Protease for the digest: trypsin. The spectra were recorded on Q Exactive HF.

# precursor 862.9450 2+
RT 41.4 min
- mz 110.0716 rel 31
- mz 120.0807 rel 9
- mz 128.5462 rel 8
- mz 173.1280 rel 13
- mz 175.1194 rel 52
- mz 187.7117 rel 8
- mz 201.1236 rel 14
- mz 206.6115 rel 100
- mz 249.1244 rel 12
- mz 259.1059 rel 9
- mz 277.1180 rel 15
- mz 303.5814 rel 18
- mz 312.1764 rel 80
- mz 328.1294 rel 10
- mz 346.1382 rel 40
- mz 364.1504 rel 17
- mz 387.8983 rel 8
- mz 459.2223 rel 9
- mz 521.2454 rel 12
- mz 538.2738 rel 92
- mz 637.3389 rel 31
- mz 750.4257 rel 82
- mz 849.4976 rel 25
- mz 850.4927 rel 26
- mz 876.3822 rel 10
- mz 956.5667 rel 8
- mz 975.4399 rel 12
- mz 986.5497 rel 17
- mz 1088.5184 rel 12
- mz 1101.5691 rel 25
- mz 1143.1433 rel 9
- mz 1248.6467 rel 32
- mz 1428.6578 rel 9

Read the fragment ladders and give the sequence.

From precursor m/z 862.9450 and charge 2+, the neutral mass comes to 1723.875 Da.

From the C-terminus, the y series, with water plus one proton (19.018) as its origin:
y1 175.1194: +156.1016 = R
y2 312.1764: +137.0570 = H
y4 538.2738: +226.0974 = a gap that fits E + P (order open)
y5 637.3389: +99.0651 = V
y6 750.4257: +113.0868 = L/I
y7 849.4976: +99.0719 = V
y8 986.5497: +137.0521 = H
y9 1101.5691: +115.0194 = D
y10 1248.6467: +147.0776 = F
Whole peptide (MH+) minus the last y ion: 476.24 = a gap that this step does not resolve

Beginning at a proton (1.007), read the b ions from the N-terminus:
b2 277.1180: +276.1107 = a gap that fits E + F (order open)
b3 364.1504: +87.0324 = S
b(n) 876.3822: +512.2318 = a gap that this step does not resolve
b(n) 975.4399: +99.0577 = V

The complement of y 1248.6467 lies 113.09 from b 364.1504: L/I

Reading, N- to C-terminus: [276.1107]SLFDHVLV[226.0974]HR (unresolved stretches are given as masses). Read L as L or I.

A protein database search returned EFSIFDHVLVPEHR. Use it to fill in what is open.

Gap 276.1107 -> EF (276.111)
Gap 226.0974 -> PE (226.095)
Calculated mass 1723.868 Da; observed 1723.875 Da.

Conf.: 0.99
Matched peaks: 110.07 (H immonium); 120.08 (F immonium); 173.13 (int. SI-CO); 175.12 (y1); 201.12 (int. SI); 249.12 (a2); 259.11 (b2-H2O); 277.12 (b2); 312.18 (y2); 346.14 (b3-H2O); 364.15 (b3); 459.22 (b4-H2O); 521.25 (y4-NH3); 538.27 (y4); 637.34 (y5); 750.43 (y6); 849.50 (y7); 876.38 (b7); 975.44 (b8); 986.55 (y8); 1101.57 (y9); 1248.65 (y10)